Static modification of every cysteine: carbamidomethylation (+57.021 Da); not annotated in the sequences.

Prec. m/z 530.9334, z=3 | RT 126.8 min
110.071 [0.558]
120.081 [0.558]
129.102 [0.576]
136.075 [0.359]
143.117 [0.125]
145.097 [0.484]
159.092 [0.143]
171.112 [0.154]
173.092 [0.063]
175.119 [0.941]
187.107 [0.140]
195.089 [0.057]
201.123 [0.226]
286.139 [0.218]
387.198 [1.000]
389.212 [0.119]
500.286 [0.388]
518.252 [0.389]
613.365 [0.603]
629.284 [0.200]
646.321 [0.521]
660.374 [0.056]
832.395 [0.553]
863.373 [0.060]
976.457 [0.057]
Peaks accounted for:
175.119  y1
389.212  y3
518.252  y4
646.321  b6
832.395  b8
629.284  y5-NH3
120.081  imm F
Likeliest peptide: GEGRVFADLQEVDR 90%
Mods: none | Calculated mass: 1589.7798 Da | Share of listed intensity explained: 38% | Bond coverage: 5 of 13 | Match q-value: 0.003 | Protein's organism: Pseudomonas putida | Neutral mass: 1589.778 Da | Order taken from the database: G1-F6, A7-D8, L9-Q10, V12-D13

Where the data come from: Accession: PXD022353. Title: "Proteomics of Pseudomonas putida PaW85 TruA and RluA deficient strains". The analysed material came from Pseudomonas putida KT2440. Recorded for this sample: strain: PaW85 (KT2440 isogenic); material: whole cells; genotype: rluA deletion; medium: M9 glucose + casamino acids; time: mid-log phase. The protease here was trypsin. Spectra from LTQ Orbitrap XL.